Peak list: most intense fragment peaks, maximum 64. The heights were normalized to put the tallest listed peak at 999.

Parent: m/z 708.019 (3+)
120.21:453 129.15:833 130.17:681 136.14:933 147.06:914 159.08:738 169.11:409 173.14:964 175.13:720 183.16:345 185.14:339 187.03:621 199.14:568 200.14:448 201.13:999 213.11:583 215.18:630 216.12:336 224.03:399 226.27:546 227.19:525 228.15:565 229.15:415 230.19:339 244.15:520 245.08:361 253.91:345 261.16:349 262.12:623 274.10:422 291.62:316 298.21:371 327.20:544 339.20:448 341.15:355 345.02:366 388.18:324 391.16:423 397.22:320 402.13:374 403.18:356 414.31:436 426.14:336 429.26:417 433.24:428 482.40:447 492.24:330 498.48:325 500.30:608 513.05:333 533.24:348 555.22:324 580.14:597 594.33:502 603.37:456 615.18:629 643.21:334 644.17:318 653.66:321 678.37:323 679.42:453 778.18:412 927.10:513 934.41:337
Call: (+42.01)-QPLSKGRPGPVAGHS(+79.97)QMPR
Assignment confidence: tentative
Neutral mass: 2121.035 Da
Labelled peaks: 175.13 -> y1+; 580.14 -> y10++ or b11++; 482.40 -> b9++ or y8++

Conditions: The sample was sourced from Mus musculus. The data come from Orbitrap Fusion Lumos. MS2 resolution: low (0.5 m/z tolerance).